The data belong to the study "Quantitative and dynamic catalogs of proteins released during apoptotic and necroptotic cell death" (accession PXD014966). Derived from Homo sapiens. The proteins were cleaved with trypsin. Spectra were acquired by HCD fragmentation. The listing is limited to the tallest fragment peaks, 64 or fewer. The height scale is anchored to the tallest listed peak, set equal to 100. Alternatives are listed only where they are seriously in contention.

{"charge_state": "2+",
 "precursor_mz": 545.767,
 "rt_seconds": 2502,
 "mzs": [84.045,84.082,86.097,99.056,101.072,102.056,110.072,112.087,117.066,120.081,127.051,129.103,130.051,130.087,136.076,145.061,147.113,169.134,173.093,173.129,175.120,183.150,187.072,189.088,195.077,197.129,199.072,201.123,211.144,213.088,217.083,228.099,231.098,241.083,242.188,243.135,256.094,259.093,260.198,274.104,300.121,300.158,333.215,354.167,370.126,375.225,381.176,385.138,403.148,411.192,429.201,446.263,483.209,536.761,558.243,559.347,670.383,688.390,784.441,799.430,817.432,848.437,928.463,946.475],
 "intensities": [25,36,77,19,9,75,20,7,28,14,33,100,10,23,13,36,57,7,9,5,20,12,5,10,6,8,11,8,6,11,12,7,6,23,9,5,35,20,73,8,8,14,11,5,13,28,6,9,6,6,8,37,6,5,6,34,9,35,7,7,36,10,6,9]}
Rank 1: GSEEELADIK, confident, 99%
Modified residues: none; Monoisotopic mass: 1089.5190 Da; Backbone bonds with an ion: 8 of 9; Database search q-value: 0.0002; Species: Homo sapiens
Annotation: Imm-E-18 = 84.045, Imm-K-17 = 84.082, Imm-L/I = 86.097, Imm-E = 102.056, a2 = 117.066, b2-18 = 127.051, y1-18 = 129.103, y1-17 = 130.087, b2 = 145.061, y1 = 147.113, int AD = 187.072, int SE-28 = 189.088, int SE-18 = 199.072, int SE = 217.083, int EE-28 = 231.098, int EE-18 = 241.083, y2-18 = 242.188, int EL = 243.135, b3-18 = 256.094, int EE = 259.093, y2 = 260.198, b3 = 274.104, int LAD = 300.158, y3 = 375.225, b4-18 = 385.138, b4 = 403.148, int ELAD = 429.201, y4 = 446.263, parent-18^2 = 536.761, y5 = 559.347, y6-18 = 670.383, y6 = 688.390, y7 = 817.432, y8-18 = 928.463, y8 = 946.475